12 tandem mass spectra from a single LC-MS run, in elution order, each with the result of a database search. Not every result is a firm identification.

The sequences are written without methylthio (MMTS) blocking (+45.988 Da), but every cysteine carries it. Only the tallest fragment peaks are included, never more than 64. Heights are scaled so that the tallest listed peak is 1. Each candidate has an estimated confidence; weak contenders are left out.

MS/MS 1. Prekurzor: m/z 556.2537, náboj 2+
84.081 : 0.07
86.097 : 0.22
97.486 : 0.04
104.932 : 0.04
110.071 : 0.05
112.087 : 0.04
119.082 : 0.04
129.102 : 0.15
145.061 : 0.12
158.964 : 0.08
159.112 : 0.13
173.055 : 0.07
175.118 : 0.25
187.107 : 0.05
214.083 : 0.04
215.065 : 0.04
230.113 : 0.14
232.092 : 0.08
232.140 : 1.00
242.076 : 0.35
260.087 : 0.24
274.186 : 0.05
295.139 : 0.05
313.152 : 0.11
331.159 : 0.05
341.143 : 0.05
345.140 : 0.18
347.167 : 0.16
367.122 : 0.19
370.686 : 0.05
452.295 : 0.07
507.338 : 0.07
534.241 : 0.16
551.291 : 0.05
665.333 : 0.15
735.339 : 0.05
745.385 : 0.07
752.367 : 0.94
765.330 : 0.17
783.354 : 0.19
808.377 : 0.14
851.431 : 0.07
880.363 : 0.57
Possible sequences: no reliable match

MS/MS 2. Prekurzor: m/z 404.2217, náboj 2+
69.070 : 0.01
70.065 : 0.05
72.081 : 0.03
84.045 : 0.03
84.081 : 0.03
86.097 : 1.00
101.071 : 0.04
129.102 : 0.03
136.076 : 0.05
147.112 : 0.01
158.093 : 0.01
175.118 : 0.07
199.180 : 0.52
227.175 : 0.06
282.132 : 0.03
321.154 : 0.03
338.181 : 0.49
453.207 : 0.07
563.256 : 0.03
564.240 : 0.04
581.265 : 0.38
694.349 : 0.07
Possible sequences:
1. IISTMSR, probability 40%
Annotation: 86.097 imm L/I | 199.180 a2 | 581.265 y5 | 175.118 y1 | 694.349 y6 | 227.175 b2 | 564.240 y5-NH3 | 282.132 y5-H2O(2+) | 563.256 y5-H2O | 158.093 y1-NH3

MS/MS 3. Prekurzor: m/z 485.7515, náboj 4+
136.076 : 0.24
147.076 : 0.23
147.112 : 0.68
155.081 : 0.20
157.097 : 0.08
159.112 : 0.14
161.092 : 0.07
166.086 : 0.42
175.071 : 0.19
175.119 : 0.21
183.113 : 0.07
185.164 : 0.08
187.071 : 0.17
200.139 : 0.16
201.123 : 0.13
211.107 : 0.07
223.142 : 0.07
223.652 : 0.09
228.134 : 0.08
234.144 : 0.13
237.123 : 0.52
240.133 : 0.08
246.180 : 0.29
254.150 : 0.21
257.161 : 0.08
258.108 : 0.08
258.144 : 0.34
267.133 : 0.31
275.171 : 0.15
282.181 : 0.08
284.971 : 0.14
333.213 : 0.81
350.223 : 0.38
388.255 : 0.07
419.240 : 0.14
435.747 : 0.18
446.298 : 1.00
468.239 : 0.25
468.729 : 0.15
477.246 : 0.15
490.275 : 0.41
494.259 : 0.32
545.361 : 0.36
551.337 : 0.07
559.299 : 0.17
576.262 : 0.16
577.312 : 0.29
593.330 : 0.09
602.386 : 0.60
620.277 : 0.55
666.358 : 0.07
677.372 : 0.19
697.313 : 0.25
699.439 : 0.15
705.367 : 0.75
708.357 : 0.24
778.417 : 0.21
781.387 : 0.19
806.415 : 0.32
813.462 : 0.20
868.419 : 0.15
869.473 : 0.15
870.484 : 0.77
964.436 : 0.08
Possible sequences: no peptide assigned

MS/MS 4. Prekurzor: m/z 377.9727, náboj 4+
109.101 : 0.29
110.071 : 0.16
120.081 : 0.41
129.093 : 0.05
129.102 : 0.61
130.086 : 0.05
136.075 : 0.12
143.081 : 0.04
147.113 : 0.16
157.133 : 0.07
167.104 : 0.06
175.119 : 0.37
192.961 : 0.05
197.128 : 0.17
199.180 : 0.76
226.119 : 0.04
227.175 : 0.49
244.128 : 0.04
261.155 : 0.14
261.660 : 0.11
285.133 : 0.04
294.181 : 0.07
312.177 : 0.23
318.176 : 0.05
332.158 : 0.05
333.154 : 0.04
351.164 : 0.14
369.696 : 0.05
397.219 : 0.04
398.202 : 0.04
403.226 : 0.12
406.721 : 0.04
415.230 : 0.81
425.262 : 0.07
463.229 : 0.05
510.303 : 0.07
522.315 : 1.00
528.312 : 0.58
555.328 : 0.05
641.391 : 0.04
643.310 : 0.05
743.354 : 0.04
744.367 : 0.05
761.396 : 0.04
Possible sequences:
1. IKDKFNQIPLHR, probability 75%
Annotation: 522.315 y4 | 120.081 imm F | 175.119 y1 | 312.177 y2 | 110.071 imm H | 261.660 y4(2+) | 425.262 y3

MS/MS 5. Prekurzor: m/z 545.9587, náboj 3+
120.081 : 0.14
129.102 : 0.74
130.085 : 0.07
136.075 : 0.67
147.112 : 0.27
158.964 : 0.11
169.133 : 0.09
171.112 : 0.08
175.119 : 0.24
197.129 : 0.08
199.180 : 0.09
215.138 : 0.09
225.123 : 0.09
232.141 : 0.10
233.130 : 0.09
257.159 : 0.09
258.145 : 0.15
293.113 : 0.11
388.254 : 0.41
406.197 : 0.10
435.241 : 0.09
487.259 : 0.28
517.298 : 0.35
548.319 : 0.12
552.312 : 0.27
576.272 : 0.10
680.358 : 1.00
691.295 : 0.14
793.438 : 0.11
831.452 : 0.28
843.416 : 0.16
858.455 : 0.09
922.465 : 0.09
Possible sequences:
1. IKQETNELYELQK, probability 90%
Formula: C72H118N18O25 | Calculated monoisotopic mass: 1634.8516 Da | Cleavages seen: 5 of 12 | Protein match: Ubiquitin-activating enzyme E1-like (UBA2, P52488)
Annotation: 680.358 y5 | 129.102 y1-H2O | 136.075 imm Y | 388.254 y3 | 517.298 y4 | 147.112 y1 | 843.416 b7 | 258.145 y2-NH3 | 293.113 internal YE | 793.438 y6 | 406.197 internal ELY | 257.159 y2-H2O | 130.085 y1-NH3

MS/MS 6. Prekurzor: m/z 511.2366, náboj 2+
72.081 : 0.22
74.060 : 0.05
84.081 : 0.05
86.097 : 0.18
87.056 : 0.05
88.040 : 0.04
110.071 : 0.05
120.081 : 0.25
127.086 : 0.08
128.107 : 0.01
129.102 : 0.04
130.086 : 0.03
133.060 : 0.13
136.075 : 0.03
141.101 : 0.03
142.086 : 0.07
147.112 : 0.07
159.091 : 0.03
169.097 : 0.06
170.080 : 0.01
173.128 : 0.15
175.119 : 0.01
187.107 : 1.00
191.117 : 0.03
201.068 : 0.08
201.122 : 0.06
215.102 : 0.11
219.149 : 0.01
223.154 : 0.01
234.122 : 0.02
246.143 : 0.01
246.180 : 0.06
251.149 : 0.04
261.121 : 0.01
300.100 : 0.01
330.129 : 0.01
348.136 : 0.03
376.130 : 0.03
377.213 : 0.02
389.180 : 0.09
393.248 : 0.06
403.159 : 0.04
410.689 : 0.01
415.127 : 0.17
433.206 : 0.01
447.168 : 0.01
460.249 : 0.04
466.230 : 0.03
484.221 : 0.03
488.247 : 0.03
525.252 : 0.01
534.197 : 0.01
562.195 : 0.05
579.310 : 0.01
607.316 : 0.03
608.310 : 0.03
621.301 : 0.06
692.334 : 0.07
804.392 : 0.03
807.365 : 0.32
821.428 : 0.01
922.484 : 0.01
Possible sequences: no confident match

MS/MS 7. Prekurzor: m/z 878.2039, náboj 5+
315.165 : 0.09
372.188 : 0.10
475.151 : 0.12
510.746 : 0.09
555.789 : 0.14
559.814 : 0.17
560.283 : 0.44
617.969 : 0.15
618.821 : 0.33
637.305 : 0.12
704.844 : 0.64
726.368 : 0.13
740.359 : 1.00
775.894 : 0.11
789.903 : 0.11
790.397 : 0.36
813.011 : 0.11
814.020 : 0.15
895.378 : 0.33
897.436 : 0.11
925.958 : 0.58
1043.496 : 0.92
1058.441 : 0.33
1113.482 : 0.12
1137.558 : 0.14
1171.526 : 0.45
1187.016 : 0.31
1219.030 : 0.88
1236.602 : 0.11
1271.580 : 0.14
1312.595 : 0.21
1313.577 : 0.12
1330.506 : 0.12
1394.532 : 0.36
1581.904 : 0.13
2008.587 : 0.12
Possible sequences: not identified

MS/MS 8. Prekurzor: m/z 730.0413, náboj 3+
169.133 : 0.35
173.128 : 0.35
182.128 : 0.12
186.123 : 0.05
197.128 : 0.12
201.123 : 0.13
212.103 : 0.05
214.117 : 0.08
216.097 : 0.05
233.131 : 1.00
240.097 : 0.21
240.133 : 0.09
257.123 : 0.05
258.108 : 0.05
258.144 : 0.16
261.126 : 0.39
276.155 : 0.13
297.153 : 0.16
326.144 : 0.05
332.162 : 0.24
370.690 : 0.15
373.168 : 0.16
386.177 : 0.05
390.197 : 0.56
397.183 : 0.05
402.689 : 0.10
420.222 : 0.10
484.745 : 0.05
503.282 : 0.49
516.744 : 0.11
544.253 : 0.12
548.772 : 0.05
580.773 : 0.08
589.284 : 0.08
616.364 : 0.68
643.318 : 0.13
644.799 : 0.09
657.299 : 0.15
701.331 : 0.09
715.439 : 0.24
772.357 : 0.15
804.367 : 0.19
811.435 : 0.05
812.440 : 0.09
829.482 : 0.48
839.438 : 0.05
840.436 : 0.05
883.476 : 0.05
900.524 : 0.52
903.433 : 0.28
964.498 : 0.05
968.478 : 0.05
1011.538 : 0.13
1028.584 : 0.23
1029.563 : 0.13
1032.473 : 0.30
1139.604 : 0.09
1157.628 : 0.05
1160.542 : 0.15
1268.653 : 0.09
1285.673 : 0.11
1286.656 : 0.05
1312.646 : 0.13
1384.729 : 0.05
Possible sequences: none found

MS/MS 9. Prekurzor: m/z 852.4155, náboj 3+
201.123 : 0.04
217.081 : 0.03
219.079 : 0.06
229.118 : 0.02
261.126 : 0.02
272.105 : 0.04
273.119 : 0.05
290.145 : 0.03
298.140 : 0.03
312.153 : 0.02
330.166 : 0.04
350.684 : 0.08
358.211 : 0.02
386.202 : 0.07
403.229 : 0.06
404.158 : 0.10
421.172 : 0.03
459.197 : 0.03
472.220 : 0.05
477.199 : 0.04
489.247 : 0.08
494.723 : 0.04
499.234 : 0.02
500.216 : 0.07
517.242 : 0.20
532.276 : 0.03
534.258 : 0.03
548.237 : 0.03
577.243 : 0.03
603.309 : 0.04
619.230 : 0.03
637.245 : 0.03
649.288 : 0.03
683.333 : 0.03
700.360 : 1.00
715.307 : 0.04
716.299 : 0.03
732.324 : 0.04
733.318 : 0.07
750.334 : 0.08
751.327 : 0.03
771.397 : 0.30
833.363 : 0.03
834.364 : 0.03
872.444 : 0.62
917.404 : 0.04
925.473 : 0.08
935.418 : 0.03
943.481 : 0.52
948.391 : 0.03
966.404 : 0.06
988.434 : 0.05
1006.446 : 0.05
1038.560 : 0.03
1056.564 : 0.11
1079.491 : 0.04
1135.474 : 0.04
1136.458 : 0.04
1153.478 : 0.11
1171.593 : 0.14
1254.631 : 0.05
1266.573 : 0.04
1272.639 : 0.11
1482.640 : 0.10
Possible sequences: no reliable match

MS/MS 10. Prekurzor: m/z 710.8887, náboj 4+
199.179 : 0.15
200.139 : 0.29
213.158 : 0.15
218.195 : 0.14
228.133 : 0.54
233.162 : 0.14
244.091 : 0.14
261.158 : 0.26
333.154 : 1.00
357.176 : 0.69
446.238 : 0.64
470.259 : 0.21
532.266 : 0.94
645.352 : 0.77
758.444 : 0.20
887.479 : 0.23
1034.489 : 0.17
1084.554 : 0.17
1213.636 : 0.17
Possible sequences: unknown

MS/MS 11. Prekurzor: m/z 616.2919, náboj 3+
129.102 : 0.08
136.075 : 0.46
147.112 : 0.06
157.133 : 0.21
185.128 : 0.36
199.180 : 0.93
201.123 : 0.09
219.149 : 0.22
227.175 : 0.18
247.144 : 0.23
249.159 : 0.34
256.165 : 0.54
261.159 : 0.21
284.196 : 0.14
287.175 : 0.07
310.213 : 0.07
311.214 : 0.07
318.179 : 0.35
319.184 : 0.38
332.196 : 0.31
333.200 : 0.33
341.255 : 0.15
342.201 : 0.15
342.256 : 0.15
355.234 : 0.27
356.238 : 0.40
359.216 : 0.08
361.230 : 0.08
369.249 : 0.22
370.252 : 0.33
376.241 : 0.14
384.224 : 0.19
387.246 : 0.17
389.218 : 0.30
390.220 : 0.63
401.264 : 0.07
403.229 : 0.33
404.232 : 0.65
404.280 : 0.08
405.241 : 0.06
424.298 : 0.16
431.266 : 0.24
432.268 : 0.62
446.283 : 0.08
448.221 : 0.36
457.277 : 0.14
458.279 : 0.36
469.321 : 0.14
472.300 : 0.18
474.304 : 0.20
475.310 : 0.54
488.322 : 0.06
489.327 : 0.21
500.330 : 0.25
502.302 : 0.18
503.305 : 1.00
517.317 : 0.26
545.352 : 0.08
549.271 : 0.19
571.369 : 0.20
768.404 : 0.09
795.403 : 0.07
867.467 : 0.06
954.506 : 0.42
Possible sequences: no reliable match

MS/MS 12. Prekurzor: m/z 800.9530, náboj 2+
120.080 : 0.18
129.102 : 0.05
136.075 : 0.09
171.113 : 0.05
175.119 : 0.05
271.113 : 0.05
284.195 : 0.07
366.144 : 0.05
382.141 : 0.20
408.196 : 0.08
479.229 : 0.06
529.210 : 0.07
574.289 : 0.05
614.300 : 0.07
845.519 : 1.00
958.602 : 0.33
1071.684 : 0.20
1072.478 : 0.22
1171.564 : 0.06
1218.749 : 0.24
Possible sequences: unknown

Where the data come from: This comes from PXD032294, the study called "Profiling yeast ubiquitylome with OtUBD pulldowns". The sample material stems from Saccharomyces cerevisiae. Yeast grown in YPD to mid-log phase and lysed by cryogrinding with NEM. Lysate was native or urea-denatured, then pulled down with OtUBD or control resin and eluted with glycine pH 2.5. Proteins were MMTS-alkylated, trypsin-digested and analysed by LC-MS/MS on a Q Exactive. Experimental condition: material: whole cell lysate, affinity pulldown eluate; medium: YPD; time: mid-exponential phase. The peptides result from digestion with trypsin. The peptides were measured on Q Exactive.